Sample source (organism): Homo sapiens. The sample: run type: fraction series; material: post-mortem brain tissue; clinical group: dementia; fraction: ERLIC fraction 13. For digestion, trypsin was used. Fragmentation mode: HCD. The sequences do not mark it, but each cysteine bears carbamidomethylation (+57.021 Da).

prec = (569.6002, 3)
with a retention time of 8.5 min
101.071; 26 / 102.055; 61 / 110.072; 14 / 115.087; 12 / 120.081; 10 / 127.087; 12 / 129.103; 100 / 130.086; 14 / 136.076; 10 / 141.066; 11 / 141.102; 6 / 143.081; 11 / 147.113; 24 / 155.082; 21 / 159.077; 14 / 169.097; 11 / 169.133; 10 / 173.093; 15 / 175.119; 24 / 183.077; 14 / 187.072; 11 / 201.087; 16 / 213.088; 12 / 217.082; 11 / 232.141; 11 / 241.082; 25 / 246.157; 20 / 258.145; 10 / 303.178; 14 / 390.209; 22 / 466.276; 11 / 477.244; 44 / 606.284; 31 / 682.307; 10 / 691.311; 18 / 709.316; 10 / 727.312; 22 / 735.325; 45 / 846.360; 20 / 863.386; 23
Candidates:
  EAEAGTSVVQEESSAGR, probability 0.99
Elemental formula: C67H111N21O31
Monoisotopic mass: 1705.7755 Da
Precursor error: +1.9 ppm
Matched intensity: 50%
Cleavages seen: 9 of 16
Taxon: Homo sapiens
Neutral mass: 1705.779 Da
Fragment annotation:
101.071 imm(Q)
102.055 a1
141.066 internal-GT-H2O
159.077 internal-GT
173.093 a2
175.119 y1
183.077 b2-H2O
201.087 b2
217.082 internal-ES
232.141 y2
303.178 y3
390.209 y4
477.244 y5
606.284 y6
735.325 y7
846.360 y8-NH3
863.386 y8